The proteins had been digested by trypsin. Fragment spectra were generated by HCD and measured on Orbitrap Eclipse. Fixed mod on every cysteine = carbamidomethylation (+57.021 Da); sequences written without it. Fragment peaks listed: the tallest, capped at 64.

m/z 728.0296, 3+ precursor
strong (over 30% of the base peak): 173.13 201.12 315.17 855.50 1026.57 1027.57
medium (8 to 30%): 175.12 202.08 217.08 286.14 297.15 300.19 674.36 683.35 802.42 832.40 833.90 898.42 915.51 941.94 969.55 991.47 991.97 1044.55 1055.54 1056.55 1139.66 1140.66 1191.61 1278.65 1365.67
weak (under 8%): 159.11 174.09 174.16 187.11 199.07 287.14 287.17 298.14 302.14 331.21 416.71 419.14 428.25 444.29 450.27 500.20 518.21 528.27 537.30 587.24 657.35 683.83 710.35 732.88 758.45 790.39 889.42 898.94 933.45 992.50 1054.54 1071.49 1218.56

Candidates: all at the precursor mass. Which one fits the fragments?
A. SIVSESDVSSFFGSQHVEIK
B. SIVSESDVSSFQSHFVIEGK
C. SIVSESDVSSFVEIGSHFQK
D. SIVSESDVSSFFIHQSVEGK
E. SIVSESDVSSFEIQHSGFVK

The peptide is SIVSESDVSSFEIQHSGFVK (E).

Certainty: 0.90
Fragment annotation:
mz,ion
450.27,y4
537.30,y5
674.36,y6
802.42,y7
915.51,y8
1044.55,y9
1191.61,y10
1278.65,y11
1365.67,y12
683.35,y12++
732.88,y13++
790.39,y14++
833.90,y15++
898.42,y16++
941.94,y17++
201.12,b2
300.19,b3
991.47,b10
889.42,y16-H2O++
933.45,y17-NH3++
173.13,a2
159.11,int VS-CO
187.11,int VS
199.07,int SE-H2O
217.08,int SE
302.14,int SDV
419.14,int SESD
Likely interfering peptide: NSLIGNPSQVLGVR/2 at m/z 727.41, with y1 175.12, b2 202.08, b3 315.17, y3 331.21, y4 444.29, y7 758.45, y8 855.50, y9 969.55, y10 1026.57, y11 1139.66